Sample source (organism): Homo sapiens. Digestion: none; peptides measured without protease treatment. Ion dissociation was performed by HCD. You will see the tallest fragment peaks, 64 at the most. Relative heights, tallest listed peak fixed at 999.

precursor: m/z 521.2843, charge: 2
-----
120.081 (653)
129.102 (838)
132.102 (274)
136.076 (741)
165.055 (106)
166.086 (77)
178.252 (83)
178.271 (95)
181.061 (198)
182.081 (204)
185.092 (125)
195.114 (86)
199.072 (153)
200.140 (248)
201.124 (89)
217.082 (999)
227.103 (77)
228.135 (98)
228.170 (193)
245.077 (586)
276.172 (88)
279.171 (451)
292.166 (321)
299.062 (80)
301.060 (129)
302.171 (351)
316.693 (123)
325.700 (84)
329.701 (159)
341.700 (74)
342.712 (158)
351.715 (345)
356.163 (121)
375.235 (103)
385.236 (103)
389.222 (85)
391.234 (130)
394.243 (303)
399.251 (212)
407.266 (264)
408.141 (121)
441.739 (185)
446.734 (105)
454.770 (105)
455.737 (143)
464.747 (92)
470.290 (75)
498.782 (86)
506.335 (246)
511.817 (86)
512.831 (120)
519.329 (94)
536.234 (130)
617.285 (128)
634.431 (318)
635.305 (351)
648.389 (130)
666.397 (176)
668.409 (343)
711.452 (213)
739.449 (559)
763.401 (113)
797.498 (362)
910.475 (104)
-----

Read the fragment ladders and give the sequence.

The precursor sits at m/z 521.2843 with charge 2+, so the neutral mass is 1040.554 Da.

The y ions, taken from the C-terminus, build up from water plus a proton (19.018):
y1 132.102: +113.084 = L/I
y2 279.171: +147.069 = F
y3 407.266: +128.095 = K
y4 506.335: +99.069 = V
y5 634.431: +128.096 = K
y6 797.498: +163.067 = Y
Interval from the last y ion to the full peptide (MH+): 244.06 = possibly D + E

b series, reading in from the N-terminus, initial value a proton (1.007):
b2 245.077: +244.070 = possibly D + E, or M(+15.99) + P
b3 408.141: +163.064 = Y
b4 536.234: +128.093 = K
b5 635.305: +99.071 = V
b6 763.401: +128.096 = K
b7 910.475: +147.074 = F
Spacing between the final b ion and MH+ minus water: 113.08 = L/I

Together the steps give {244.070}YKVKFL, with each open stretch written as its mass. I and L are not distinguished.

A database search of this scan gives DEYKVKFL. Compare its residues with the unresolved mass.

The gap of 244.070 is DE, calculated 244.070.
Peptide mass: 1040.554 Da (calculated).

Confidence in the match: near certain, 99%
Explained peaks: y1 = 132.102, y2 = 279.171, y3 = 407.266, y4 = 506.335, y5 = 634.431, y6 = 797.498, y6++ = 399.251, b2 = 245.077, b3 = 408.141, b4 = 536.234, b5 = 635.305, b6 = 763.401, b7 = 910.475, b7++ = 455.737, y7-H2O++ = 454.770, b7-H2O++ = 446.734, a2 = 217.082, internal KV = 228.170, internal KF = 276.172, internal YK = 292.166, internal YKV = 391.234, internal YKVK = 519.329, immonium F = 120.081, immonium Y = 136.076